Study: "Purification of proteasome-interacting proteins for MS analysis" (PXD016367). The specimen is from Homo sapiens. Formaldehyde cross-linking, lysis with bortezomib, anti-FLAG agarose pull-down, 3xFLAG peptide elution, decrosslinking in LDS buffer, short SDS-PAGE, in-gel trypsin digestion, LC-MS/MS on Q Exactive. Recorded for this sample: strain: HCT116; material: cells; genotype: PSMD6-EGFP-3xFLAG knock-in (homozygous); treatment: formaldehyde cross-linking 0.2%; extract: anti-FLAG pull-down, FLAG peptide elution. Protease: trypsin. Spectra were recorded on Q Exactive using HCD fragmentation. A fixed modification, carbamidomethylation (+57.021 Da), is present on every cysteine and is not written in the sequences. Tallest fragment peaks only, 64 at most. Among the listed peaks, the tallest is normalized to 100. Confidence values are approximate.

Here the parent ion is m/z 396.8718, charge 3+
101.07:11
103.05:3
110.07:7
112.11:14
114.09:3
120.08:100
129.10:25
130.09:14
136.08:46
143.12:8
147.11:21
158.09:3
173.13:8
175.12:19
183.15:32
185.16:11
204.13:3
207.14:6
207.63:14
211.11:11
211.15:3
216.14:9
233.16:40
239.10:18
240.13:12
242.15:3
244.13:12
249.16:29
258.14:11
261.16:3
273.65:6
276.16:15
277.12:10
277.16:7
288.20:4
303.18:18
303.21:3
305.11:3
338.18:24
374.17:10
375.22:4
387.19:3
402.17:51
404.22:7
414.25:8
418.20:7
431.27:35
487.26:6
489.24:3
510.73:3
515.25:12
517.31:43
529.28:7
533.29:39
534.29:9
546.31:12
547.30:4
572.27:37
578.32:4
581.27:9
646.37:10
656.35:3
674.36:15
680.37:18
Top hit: (+26.02)-PDYLGADQRK
How sure: good, 90%
PTMs: an acetaldehyde adduct on the N-terminus | Bonds covered: 8 of 9 | Species: Homo sapiens | Order taken from the database: P1-D2
Ions assigned: [(101.07, "Imm-Q"), (129.10, "y1-18"), (130.09, "y1-17"), (136.08, "Imm-Y"), (147.11, "y1"), (207.63, "y3-17^2"), (211.11, "a2"), (216.14, "y3^2"), (239.10, "b2"), (242.15, "int. LGA"), (273.65, "y4^2"), (303.21, "y2"), (374.17, "a3"), (402.17, "b3"), (414.25, "y3-17"), (431.27, "y3"), (487.26, "a4"), (515.25, "b4"), (529.28, "y4-17"), (572.27, "b5"), (656.35, "y6-18"), (674.36, "y6")]